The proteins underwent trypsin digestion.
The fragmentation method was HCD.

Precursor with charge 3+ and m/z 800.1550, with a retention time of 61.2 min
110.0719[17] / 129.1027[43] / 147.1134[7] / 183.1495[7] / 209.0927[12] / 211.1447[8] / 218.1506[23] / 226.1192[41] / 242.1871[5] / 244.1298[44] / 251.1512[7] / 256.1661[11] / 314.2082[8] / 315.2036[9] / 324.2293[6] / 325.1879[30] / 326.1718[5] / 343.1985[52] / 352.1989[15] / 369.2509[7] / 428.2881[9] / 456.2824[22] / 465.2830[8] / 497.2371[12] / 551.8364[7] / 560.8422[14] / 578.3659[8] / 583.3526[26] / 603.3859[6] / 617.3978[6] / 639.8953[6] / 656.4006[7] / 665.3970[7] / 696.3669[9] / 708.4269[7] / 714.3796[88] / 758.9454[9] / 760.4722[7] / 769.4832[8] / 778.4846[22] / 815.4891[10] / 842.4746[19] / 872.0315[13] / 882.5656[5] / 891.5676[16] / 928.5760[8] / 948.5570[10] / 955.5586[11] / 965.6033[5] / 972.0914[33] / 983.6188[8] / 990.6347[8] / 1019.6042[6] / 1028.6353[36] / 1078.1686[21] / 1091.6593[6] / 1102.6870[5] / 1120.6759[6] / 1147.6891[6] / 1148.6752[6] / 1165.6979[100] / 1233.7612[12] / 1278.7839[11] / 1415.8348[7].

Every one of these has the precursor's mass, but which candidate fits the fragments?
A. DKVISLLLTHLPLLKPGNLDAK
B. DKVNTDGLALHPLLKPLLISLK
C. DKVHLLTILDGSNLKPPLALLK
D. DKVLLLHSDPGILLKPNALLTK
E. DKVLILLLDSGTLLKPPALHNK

A, DKVISLLLTHLPLLKPGNLDAK.

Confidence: 99%
Fragment assignments:
y1+: 147.1134
y2+: 218.1506
y7+: 714.3796
y8+: 842.4746
y9+: 955.5586
y11+: 1165.6979
y11++: 583.3526
y12+: 1278.7839
y12++: 639.8953
y13+: 1415.8348
y13++: 708.4269
y14++: 758.9454
y15++: 815.4891
y16++: 872.0315
y17++: 928.5760
y18++: 972.0914
y19++: 1028.6353
y20++: 1078.1686
b2+: 244.1298
b3+: 343.1985
b4+: 456.2824
b6+: 656.4006
b7+: 769.4832
b8+: 882.5656
b9+: 983.6188
b10+: 1120.6759
b10++: 560.8422
b11+: 1233.7612
b16++: 891.5676
y1-H2O+: 129.1027
y7-H2O+: 696.3669
y11-H2O+: 1147.6891
y11-NH3+: 1148.6752
b2-H2O+: 226.1192
b3-H2O+: 325.1879
b3-NH3+: 326.1718
b9-H2O+: 965.6033
b10-H2O++: 551.8364
a3+: 315.2036
a4+: 428.2881
int. LP-CO: 183.1495
int. LP: 211.1447
int. LK: 242.1871
int. HL: 251.1512
int. ISL: 314.2082
int. LPL: 324.2293
int. LTH: 352.1989
int. LLTH: 465.2830
int. PGNLD: 497.2371
Imm-H: 110.0719